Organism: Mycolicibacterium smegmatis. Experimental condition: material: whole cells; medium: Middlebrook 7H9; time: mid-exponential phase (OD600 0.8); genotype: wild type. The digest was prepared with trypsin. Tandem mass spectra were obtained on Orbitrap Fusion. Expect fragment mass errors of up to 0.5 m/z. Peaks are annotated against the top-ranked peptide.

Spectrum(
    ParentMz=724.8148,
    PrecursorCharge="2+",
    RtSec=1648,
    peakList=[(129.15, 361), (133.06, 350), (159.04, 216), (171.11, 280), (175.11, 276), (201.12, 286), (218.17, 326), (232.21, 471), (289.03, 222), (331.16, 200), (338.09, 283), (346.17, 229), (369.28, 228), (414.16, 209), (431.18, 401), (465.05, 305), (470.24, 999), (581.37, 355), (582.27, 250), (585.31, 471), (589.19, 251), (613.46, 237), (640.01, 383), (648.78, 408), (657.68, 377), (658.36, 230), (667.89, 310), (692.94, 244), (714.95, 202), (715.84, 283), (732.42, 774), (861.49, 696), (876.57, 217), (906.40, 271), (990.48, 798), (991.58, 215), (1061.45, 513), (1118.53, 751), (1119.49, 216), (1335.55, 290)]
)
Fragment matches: 175.11 is y1 +R, 232.21 is y2 +G, 369.28 is y3 +H, 470.24 is y4 +T, 585.31 is y5 +D, 732.42 is y6 +F, 861.49 is y7 +E, 990.48 is y8 +E, 1061.45 is y9 +A, 1118.53 is y10 +G, 640.01 is y11++ +C[Carbamidomethyl], 1335.55 is y12 +G, 171.11 is b2 +IG, 331.16 is b3 +C[Carbamidomethyl], 431.18 is y7++ or a5, 715.84 is precursor-H2O++, 991.58 is y8 13C, 1119.49 is y10 13C
Proposed peptides:
1. IGC[Carbamidomethyl]GAEEFDTHGR	99%
Modified residues: carbamidomethylation on C3
Chemical formula: C59H89N19O22S
Calculated mass: 1447.6150 Da
Protein: Exodeoxyribonuclease III Xth (MSMEI_1617, I7G647)
Taxon: Mycolicibacterium smegmatis
Stretches of unproven order: none